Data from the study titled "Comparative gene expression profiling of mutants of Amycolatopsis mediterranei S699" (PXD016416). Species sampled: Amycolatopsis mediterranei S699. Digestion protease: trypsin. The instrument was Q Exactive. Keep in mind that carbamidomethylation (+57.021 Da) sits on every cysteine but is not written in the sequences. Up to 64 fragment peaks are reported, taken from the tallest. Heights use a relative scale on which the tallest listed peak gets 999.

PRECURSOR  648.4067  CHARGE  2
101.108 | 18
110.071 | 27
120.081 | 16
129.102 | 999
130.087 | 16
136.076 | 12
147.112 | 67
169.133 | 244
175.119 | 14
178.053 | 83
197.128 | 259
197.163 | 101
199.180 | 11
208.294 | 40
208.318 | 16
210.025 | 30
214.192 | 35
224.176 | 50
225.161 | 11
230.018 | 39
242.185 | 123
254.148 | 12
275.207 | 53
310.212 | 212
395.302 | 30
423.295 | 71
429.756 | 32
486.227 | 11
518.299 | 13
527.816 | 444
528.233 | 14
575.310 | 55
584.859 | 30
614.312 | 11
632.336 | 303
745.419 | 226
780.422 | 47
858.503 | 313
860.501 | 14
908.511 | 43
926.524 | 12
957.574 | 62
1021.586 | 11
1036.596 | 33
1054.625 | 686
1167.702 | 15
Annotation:
y1	147.11
y2	275.21
y5	518.30
y6	575.31
y7	632.34
y8	745.42
y9	858.50
y9++	429.76
y10	957.57
y11	1054.63
y11++	527.82
y12	1167.70
b2	242.19
y1-H2O	129.10
y1-NH3	130.09
b2-H2O	224.18
b2-NH3	225.16
a1	101.11
a2	214.19
int PV-CO	169.13
int PV	197.13
int IPV	310.21
int IPVL	423.30
Match: KIPVLIGGGGEKK
Confidence in the match: 0.99
Other possibilities: n/a
Mods: none; Formula: C59H106N16O16; Monoisotopic mass: 1294.7973 Da; Precursor error: +1.2 ppm; Bond coverage: 10 of 12; Taxon: Amycolatopsis mediterranei; Residues the ladder does not order: G9-E11